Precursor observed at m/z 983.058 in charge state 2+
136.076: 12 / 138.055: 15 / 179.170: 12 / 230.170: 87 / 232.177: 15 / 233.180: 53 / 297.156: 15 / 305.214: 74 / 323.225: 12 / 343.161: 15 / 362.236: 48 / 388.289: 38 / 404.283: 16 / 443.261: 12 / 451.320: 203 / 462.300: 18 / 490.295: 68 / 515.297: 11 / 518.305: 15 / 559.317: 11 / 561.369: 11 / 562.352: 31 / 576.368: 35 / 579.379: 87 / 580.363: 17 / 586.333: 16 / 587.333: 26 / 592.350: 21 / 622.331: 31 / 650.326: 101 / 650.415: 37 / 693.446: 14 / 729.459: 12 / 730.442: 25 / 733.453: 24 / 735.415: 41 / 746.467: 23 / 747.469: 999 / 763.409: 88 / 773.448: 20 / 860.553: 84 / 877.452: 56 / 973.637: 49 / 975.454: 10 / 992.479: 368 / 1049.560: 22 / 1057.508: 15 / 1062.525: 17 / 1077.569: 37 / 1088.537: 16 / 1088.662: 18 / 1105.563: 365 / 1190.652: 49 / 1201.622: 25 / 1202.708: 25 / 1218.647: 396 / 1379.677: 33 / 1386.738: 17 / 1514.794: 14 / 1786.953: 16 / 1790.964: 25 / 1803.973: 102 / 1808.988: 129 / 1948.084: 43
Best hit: [TMTpro]-GQC[Carbamidomethyl]INDLIPAQK[TMTpro] 99%
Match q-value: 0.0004 | From protein: creatine kinase (CKB, A0A9F5N2P9) | Protein positions: 370-381 | Organism: Python bivittatus | Precursor neutral mass: 1964.101 Da
Assigned peaks:
mz,ion
747.469,y4
1218.647,b8
992.479,b6
1105.563,b7
451.320,y1
650.326,b3
763.409,b4
579.379,y2
860.553,y5
305.214,tag ion
490.295,b2
877.452,b5
1190.652,a8
973.637,y6
362.236,b1
735.415,a4
1077.569,a7
650.415,y3
562.352,y2-NH3
622.331,a3
1202.708,y8
1201.622,b8-NH3
730.442,y4-NH3
1088.662,y7
462.300,a2
1386.738,b10
1088.537,b7-NH3
343.161,internal IND
297.156,internal PAQ
1514.794,b11
729.459,y4-H2O
561.369,y2-H2O
975.454,b6-NH3

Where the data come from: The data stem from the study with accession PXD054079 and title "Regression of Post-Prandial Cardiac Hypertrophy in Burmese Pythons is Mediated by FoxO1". The sample originates from Python bivittatus. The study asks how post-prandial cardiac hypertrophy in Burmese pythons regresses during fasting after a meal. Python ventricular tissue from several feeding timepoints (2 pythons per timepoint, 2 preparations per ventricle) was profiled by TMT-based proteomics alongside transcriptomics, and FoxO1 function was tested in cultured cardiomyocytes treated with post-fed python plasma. Recorded for this sample: material: heart ventricle tissue; mixed: pooled feeding timepoints (TMT multiplex). Digestion of the proteins employed trypsin. Instrument: Q Exactive HF-X. Fragments with a clear isotope pattern were recalculated as singly charged ions.